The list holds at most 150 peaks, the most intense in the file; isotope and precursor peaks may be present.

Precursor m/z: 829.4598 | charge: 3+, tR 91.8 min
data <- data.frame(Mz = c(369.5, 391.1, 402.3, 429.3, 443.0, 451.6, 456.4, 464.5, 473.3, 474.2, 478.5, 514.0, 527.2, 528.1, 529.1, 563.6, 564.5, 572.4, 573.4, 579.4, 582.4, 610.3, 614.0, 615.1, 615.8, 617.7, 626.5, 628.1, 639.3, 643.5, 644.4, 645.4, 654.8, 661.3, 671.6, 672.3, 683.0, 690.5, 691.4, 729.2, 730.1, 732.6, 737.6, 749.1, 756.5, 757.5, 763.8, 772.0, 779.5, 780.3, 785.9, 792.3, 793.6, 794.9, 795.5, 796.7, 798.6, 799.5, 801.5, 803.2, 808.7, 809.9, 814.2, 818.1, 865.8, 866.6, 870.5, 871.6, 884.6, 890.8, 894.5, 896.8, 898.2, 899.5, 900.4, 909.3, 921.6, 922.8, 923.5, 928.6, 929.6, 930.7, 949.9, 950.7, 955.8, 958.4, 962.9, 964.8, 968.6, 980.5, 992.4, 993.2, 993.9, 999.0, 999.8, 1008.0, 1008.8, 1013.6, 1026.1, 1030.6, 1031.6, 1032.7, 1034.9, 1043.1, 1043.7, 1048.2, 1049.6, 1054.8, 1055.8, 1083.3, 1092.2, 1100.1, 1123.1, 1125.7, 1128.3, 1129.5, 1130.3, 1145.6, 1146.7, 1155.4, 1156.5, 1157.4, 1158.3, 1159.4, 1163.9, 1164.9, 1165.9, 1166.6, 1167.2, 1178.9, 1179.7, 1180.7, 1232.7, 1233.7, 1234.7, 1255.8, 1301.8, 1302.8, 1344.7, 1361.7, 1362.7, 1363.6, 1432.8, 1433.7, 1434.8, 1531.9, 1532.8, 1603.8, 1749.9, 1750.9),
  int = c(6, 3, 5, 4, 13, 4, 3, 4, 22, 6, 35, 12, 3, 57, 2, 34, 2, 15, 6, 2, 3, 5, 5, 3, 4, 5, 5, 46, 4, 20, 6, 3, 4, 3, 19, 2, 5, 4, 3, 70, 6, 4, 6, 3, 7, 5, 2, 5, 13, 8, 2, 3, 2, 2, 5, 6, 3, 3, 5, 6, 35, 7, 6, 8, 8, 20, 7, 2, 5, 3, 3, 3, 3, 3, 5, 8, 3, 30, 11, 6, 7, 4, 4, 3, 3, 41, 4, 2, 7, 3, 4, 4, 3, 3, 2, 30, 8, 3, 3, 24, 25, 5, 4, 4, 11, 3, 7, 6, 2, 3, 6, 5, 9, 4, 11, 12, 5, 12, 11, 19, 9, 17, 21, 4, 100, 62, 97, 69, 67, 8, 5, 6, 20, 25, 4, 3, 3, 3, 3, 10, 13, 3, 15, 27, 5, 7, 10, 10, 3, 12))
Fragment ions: 402.3 is y3 +LNR | 473.3 is y4 +A | 572.4 is y5 +V | 643.5 is y6 +A | 756.5 is y7 +L | 870.5 is y8 +N | 1030.6 is y9 +C(+57.02) | 1145.6 is y10 +D | 1232.7 is y11 +S | 1361.7 is y12 +E | 1432.8 is y13 +A | 1531.9 is y14 +V | 1749.9 is y16 +FA | 737.6 is b1 +(+304.21)-K(+304.21) | 884.6 is b2 +F | 443.0 is b2^2 | 955.8 is b3 +A | 478.5 is b3^2 | 1054.8 is b4 +V | 528.1 is b4^2 | 1125.7 is b5 +A | 563.6 is b5^2 | 628.1 is b6^2 +E | 671.6 is b7^2 +S | 729.2 is b8^2 +D | 808.7 is b9^2 +C(+57.02) | 922.8 is b11^2 +NL | 958.4 is b12^2 +A | 1008.0 is b13^2 +V | 474.2 is y4 13C | 644.4 is y6 13C | 871.6 is y8 13C | 1055.8 is b4 13C
Peptide call: (+304.21)-K(+304.21)FAVAESDC(+57.02)NLAVALNR
Match probability: 0.99
Competing matches: nothing close
PTMs: a TMTpro tag on the N-terminus, a TMTpro tag on K1 and carbamidomethylation on C9 | Molecular formula: C96[13C]14H182N26[15N]4O32S | Theoretical neutral mass: 2485.3608 Da | Bond coverage: 14 of 16 | Protein: RNA polymerase II-associated protein 3 (RPAP3, Q9H6T3) | Protein's organism: Homo sapiens | Measured neutral mass: 2485.358 Da

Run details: The specimen is from Homo sapiens. Sample details: strain: HEK293T; material: cell lysate, soluble fraction after heating; treatment: thermal gradient 42-62 °C (PISA); fraction: 2. Digestion: trypsin. Instrument: Orbitrap Eclipse; fragmentation: CID. Fragment m/z values are accurate only to about 0.5.